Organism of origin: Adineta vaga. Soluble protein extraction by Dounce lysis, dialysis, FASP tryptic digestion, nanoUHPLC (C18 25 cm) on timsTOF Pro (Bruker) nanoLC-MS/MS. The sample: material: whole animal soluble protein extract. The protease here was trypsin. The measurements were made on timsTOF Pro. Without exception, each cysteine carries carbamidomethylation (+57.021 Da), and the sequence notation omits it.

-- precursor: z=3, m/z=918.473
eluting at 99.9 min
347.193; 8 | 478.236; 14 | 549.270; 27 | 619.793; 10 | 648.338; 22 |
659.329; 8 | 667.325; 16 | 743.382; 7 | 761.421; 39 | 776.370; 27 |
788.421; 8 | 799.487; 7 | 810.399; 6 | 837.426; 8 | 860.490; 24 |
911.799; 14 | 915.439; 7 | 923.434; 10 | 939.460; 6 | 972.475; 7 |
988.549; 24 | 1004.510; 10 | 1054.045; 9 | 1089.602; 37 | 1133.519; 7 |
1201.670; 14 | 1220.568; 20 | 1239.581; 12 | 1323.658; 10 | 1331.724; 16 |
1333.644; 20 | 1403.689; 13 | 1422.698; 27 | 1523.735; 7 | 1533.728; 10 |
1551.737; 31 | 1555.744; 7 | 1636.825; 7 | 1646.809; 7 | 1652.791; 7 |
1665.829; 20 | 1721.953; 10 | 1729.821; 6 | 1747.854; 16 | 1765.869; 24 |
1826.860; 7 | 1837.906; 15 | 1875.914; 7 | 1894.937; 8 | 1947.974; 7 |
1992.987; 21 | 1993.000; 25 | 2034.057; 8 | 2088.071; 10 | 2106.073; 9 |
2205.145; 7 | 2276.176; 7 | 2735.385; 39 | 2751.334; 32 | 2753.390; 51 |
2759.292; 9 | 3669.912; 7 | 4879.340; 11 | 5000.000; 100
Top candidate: LFDKESNGLM(ox)SLAELTQVLVAMAEK [99%]
Modified residues: oxidation on M10 | Monoisotopic mass: 2752.4027 Da | Bond coverage: 13 of 24
Explained peaks:
- y3, 347.193
- y4, 478.236
- y5, 549.270
- b11(2+), 619.793
- y6, 648.338
- b12-H2O(2+), 667.325
- y7, 761.421
- b14(2+), 776.370
- y8, 860.490
- y9, 988.549
- b9, 1004.510
- y10, 1089.602
- b10-H2O, 1133.519
- b11-H2O, 1220.568
- y12, 1331.724
- b12-H2O, 1333.644
- b13, 1422.698
- a14, 1523.735
- b14-H2O, 1533.728
- b14, 1551.737
- b15-H2O, 1646.809
- b16-H2O, 1747.854
- b16, 1765.869
- b17-H2O, 1875.914
- b18, 1993.000
- y19, 2034.057
- b19-H2O, 2088.071
- b19, 2106.073
- b20, 2205.145
- b21, 2276.176